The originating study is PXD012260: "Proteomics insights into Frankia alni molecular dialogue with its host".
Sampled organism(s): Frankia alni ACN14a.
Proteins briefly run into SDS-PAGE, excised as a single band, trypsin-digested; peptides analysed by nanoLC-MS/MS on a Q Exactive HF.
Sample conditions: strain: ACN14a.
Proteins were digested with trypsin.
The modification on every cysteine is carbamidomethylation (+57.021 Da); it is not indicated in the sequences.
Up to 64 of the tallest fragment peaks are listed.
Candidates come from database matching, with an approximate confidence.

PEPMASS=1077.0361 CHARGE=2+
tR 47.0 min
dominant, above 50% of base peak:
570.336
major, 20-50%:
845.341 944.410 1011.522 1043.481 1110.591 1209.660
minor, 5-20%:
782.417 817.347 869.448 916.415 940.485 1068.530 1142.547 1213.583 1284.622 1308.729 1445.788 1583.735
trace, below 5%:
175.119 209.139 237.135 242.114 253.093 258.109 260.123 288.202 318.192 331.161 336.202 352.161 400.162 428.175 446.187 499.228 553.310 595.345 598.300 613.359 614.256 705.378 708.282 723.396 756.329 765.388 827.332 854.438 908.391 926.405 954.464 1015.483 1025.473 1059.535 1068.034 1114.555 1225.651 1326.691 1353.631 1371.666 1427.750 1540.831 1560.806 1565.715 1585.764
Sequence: STAADFDHVVVAASPDPANLR (confident)
PTMs: none | Mass error: +1.3 ppm | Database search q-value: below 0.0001 | Species: Frankia alni | Order taken from the database: S1-A3, P15-D16, P17-N19
Fragment assignments:
175.119	y1
209.139	int. HV-CO
237.135	int. HV
242.114	b3-H2O
253.093	int. DH
258.109	int. AAD
260.123	b3
288.202	y2
331.161	b4
336.202	int. HVV
352.161	int. DHV
400.162	int. FDH
428.175	b5-H2O
446.187	b5
499.228	int. FDHV
553.310	y5-NH3
570.336	y5
708.282	b7
723.396	y14++
765.388	y7-NH3
782.417	y7
817.347	a8
827.332	b8-H2O
845.341	b8
854.438	y16++
869.448	y8
916.415	a9
926.405	b9-H2O
940.485	y9
944.410	b9
1011.522	y10
1015.483	a10
1025.473	b10-H2O
1043.481	b10
1068.034	prec-H2O++
1068.530	prec-NH3++
1110.591	y11
1114.555	a11
1142.547	b11
1209.660	y12
1213.583	b12
1284.622	b13
1308.729	y13
1353.631	b14-H2O
1371.666	b14
1445.788	y14
1560.806	y15
1565.715	b16-H2O
1583.735	b16
Probable second peptide in the scan: VAVETLITTGQVHVAGEVTTK [z=2] - b6 613.359, y7 705.378, y12 1225.651, y14 1427.750, y15 1540.831